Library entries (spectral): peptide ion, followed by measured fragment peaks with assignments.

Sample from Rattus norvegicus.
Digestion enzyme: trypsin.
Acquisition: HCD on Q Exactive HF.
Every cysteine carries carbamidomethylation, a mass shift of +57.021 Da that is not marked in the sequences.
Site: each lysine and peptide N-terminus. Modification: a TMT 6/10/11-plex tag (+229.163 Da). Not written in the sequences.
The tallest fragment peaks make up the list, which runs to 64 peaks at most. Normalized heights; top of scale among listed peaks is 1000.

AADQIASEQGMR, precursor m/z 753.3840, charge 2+
101.071=65(Q immonium) 107.967=78 110.072=74 112.088=54(R-NH3 immonium)
158.092=128(y1-NH3) 171.076=53 175.119=438(y1) 176.160=47
217.505=67 217.524=60 217.543=53 230.170=572(cleaved tag)
242.114=45 248.181=92 273.212=199(a1) 289.133=43(y2-NH3)
301.207=372(b1) 304.303=77 344.250=70(a2) 346.155=108(y3-NH3)
363.181=68(y3) 372.244=176(b2) 376.276=53 447.219=62
474.218=74(y4-NH3) 487.272=1000(b3) 491.241=339(y4) 559.776=95
560.279=97 600.808=75 615.332=331(b4) 619.312=71
633.312=69 639.393=60 679.887=51 689.391=113
700.410=60 707.313=88(y6) 721.373=82 721.870=85
722.899=233 728.415=196(b5) 732.375=71 738.374=46
744.383=202(parent-H2O++) 744.877=276 778.357=173(y7) 799.451=270(b6)
886.484=105(b7) 891.434=159(y8) 997.510=59(b8-H2O) 1002.472=83(y9-NH3)
1015.523=207(b8) 1019.494=629(y9) 1134.518=144(y10) 1143.589=88(b9)
1200.615=94(b10) 1205.557=229(y11) 1276.599=116 1330.615=53
1331.627=82 1333.624=52 1347.634=183 1348.640=557
Assignment confidence: 99%

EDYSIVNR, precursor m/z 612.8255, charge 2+
100.113=25 101.072=32 102.056=20(E immonium) 110.072=113
112.088=34(R-NH3 immonium) 115.087=18 136.077=45(Y immonium) 158.093=68(y1-NH3)
169.134=25 173.150=25 175.119=426(y1) 176.160=22
188.160=25 213.089=53 217.579=111 217.605=54
230.170=210(cleaved tag) 239.096=22 248.181=140 271.177=71
272.137=49(y2-NH3) 304.287=18 313.210=28 326.171=103
331.220=21(a1) 355.075=22 357.069=25 359.215=43(b1)
376.279=53 377.207=40 384.258=47 401.289=78
409.998=18 448.245=28 468.567=17 474.242=119(b2)
522.307=28 545.287=25 548.327=51 549.324=1000
580.841=24 581.344=25 596.351=23 603.831=31(parent-H2O++)
604.320=63(parent-NH3++) 637.307=21(b3) 649.367=24 658.372=25
706.327=31(b4-H2O) 724.337=100(b4) 745.407=21 751.413=97(y6)
809.436=28 819.422=24(b5-H2O) 837.414=104(b5) 838.437=45
866.448=43(y7) 936.497=55(b6) 995.492=24 1050.536=43(b7)
1066.547=61 1067.521=133 1068.523=139 1071.546=27
Assignment confidence: 99%

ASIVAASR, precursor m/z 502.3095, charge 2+
101.071=106 102.055=156 110.072=347 112.087=187(R-NH3 immonium)
115.087=91 116.071=79 120.081=65 136.075=105
158.092=282(y1-NH3) 175.119=884(y1) 185.072=87 217.201=227
217.239=138 227.103=71 230.171=829(cleaved tag) 245.125=232(y2-NH3)
246.156=101 248.181=337 258.156=73 273.213=122(a1)
301.207=201(b1) 304.302=115 315.259=64 316.159=91(y3-NH3)
332.684=332 345.196=70 354.205=198 376.277=271
381.192=148 388.240=147(b2) 389.695=57 390.198=1000
390.254=61 404.220=68(y4) 414.921=58 432.260=76
438.726=101 458.288=91 468.744=60 473.331=81(a3)
489.251=333 490.328=60 493.310=68(parent-H2O++) 530.359=81
548.321=75 558.329=64 560.315=101 572.323=149
587.325=110 600.396=388(b4) 616.374=63(y6) 623.290=129
671.427=386(b5) 701.374=177 703.409=179(y7) 742.466=251(b6)
762.368=69 774.446=138 828.461=92 829.486=185(b7)
845.481=394 846.485=647 848.491=500 849.491=537
Assignment confidence: 98%

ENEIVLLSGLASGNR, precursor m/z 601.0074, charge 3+
102.056=305(E immonium) 120.081=440 158.092=84(y1-NH3) 175.119=320(y1)
201.123=79 216.686=272 217.082=159 229.119=186
230.170=115(cleaved tag) 245.077=401 245.126=69 248.644=95
262.151=188 272.136=60(y2-NH3) 298.177=280 312.175=72
316.115=70 346.183=131(y3) 358.200=99 375.235=217
376.118=62 376.279=255 377.204=231 407.731=176
433.217=271(y4) 460.278=94 464.272=95 504.254=384(y5)
506.276=327 524.275=514 559.345=217 584.366=140
595.345=88 617.329=150 623.344=625 635.320=359
659.360=159 672.423=91 674.359=498(y7) 687.383=61(a4)
715.383=652(b4) 716.399=316 736.426=222 743.375=61(y8-H2O)
750.345=511 761.391=738(y8) 786.450=71 787.458=198
801.423=70 806.425=182 814.452=1000(b5) 821.382=292
851.450=279 874.478=236(y9) 900.529=95 916.499=69
927.535=473(b6) 950.427=111 976.534=83 980.493=108
987.553=103(y10) 1040.610=60(b7) 1065.442=176 1178.536=74
Assignment confidence: 99%